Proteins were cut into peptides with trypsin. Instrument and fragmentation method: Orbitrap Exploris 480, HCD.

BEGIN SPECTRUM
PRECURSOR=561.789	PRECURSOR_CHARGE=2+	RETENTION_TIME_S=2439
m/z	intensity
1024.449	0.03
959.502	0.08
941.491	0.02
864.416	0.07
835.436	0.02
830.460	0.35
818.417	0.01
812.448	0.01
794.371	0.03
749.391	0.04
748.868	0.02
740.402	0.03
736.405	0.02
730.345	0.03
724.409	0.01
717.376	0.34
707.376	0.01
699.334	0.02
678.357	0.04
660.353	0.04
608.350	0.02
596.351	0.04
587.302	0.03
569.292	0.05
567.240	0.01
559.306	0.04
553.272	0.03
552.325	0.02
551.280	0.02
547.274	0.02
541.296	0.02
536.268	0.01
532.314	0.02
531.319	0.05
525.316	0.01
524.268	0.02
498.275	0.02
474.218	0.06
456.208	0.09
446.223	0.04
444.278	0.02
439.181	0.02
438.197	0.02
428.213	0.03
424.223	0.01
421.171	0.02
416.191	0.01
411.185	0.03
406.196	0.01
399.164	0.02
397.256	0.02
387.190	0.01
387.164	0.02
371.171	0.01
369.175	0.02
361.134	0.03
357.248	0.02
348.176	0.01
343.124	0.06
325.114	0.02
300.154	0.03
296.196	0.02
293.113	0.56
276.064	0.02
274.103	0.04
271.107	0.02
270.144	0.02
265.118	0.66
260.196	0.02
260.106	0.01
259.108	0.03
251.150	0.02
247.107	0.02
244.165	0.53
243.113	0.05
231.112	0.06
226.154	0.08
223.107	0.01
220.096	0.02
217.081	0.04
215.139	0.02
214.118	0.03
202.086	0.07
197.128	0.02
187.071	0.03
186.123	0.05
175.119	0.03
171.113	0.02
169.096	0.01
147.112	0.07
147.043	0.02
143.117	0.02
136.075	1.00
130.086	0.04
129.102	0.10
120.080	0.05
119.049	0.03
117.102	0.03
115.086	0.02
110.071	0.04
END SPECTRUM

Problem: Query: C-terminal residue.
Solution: Lysine, K.

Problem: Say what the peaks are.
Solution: 129.10 y1-H2O, 130.09 y1-NH3, 136.08 immonium Y, 143.12 int IG-CO, 147.11 y1, 171.11 int IG, 187.07 int GE, 217.08 int ES, 226.15 y2-H2O, 244.17 y2, 265.12 a2, 274.10 int GES, 293.11 b2, 300.15 int EIG, 357.25 y3, 361.13 int GESS, 406.20 b3, 444.28 y4, 553.27 precursor-NH3^2, 660.35 y6, 717.38 y7, 812.45 y8-H2O, 830.46 y8, 941.49 y9-H2O, 959.50 y9

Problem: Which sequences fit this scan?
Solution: YEIGESSIPK (prob. 99%)
Apparently also in the isolation window: LRNNIEMLYSSGASK (3+), giving 498.28 b4, 536.27 y6, 699.33 y7, 740.40 b6